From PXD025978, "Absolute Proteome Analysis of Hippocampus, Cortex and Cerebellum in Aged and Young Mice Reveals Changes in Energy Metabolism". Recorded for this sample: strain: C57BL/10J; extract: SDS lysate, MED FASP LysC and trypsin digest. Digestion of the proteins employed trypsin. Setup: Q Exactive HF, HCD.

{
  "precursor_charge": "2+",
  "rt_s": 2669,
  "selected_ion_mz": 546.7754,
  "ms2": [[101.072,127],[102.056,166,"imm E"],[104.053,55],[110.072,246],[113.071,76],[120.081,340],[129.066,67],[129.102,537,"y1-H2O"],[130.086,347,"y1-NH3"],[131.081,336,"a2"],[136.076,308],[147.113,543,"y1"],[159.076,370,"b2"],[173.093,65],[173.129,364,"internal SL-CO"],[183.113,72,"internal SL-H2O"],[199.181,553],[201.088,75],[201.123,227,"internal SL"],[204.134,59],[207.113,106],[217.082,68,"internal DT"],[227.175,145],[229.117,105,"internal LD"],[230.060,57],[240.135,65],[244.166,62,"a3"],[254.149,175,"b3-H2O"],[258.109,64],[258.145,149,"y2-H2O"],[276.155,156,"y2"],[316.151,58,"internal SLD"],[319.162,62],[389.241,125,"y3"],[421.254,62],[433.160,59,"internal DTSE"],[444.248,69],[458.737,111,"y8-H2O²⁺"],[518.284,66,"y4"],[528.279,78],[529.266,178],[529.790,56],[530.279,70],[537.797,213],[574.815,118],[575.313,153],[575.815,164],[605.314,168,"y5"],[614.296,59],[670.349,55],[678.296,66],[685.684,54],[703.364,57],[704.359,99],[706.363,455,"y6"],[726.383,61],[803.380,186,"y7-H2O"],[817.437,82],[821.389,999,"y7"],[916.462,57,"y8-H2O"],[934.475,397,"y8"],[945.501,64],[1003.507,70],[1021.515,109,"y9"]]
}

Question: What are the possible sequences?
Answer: ASLDTSELEK (very high)

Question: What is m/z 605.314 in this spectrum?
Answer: What appears at m/z 605.314 is y5, namely the last 5 residues (SELEK), charge 1+.

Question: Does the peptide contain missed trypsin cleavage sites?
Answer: Count: 0.